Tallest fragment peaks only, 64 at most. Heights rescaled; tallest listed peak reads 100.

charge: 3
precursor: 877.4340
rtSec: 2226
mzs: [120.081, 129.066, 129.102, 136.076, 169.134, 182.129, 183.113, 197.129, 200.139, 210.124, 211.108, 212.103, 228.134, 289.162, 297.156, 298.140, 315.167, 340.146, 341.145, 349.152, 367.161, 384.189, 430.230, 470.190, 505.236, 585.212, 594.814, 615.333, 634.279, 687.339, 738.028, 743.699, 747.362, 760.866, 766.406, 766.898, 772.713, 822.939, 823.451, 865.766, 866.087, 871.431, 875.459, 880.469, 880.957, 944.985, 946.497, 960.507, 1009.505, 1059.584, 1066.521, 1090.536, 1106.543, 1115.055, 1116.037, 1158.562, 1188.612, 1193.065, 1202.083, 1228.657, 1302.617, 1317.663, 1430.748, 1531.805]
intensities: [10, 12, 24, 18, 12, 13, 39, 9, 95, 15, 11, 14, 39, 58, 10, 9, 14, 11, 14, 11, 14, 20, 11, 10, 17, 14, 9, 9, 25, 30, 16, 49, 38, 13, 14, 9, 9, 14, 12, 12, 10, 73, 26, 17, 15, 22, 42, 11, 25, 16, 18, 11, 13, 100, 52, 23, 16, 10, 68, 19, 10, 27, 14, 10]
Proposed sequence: QVSSPNEEDLTIEEIAKLETDNR - near certain, 99%
Chemical formula: C109H180N30O45
Error: +3.1 ppm
Share of listed intensity explained: 68%
From protein: Membrane metalloprotease (Celly_2197, F0RFP3)
Protein's organism: Cellulophaga lytica
Peaks accounted for:
  200.139 a2
  210.124 b2-H2O
  211.108 b2-NH3
  212.103 internal PN
  228.134 b2
  289.162 y2
  297.156 b3-H2O
  298.140 b3-NH3
  315.167 b3
  341.145 internal PNE
  384.189 b4-H2O
  470.190 internal PNEE
  505.236 y4
  585.212 internal PNEED
  594.814 y10 2+
  634.279 y5
  747.362 y6
  766.406 y13 2+
  772.713 y20 3+
  822.939 y14 2+
  871.431 precursor-H2O 3+
  875.459 y7
  880.469 y15 2+
  944.985 y16 2+
  946.497 y8
  1009.505 y17 2+
  1059.584 y9
  1066.521 y18 2+
  1106.543 y19-NH3 2+
  1115.055 y19 2+
  1158.562 y20 2+
  1188.612 y10
  1193.065 y21-H2O 2+
  1202.083 y21 2+
  1317.663 y11
  1430.748 y12
  1531.805 y13

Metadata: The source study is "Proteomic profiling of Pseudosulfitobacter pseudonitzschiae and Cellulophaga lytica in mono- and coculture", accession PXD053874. The study's record names Cellulophaga lytica and Pseudosulfitobacter pseudonitzschiae. Sample conditions: material: cells from agar colonies; medium: RMAR agar (1.2% agar). Protease for the digest: trypsin. The fragmentation method was HCD, and the measurements were made on Orbitrap Exploris 480.